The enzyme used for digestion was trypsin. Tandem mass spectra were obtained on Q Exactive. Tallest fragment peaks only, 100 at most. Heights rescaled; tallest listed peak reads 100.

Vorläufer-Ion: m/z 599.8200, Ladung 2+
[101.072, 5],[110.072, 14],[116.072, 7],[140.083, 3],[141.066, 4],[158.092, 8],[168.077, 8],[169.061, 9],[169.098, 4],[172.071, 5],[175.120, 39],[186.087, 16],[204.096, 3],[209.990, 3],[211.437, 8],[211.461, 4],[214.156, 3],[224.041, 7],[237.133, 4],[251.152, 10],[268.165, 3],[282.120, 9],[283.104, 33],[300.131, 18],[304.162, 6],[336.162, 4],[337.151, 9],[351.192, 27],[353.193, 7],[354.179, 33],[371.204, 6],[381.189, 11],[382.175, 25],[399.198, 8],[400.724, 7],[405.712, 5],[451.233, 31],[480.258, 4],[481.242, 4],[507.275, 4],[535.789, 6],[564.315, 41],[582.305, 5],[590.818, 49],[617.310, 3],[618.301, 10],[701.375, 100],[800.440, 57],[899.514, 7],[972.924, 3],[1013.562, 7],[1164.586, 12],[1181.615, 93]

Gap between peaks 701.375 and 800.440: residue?
The spacing comes out at 99.065. That corresponds to valine (V), residue mass 99.068.

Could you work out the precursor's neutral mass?
By the relation M = (m/z − 1.00728) × 2, M is 1197.625 Da.

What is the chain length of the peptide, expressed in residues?
Residue count: 10.

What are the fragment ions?
y1 +R = 175.120, y2 +E = 304.162, y3 +F = 451.233, y4 +L = 564.315, y5 +H = 701.375, y5^2+ = 351.192, y6 +V = 800.440, y6^2+ = 400.724, y7 +V = 899.514, y8 +N = 1013.562, y8^2+ = 507.275, y9^2+ +G = 535.789, b2 +QG = 186.087, b3 +N = 300.131, b4 +V = 399.198, b2-H2O = 168.077, b2-NH3 = 169.061, b3-H2O = 282.120, b3-NH3 = 283.104, b4-H2O = 381.189, b4-NH3 = 382.175, b5-H2O = 480.258, b5-NH3 = 481.242, b6-H2O = 617.310, b6-NH3 = 618.301, a1 = 101.072, a2 = 158.092, a4 = 371.204, precursor-H2O^2+ = 590.818, internal-GN = 172.071, internal-VH = 237.133, internal-HL = 251.152, immonium H = 110.072

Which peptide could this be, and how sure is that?
  QGNVVHLFER | 99%

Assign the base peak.
That's y5 at m/z 701.375, in other words the last 5 residues (HLFER), charge 1+.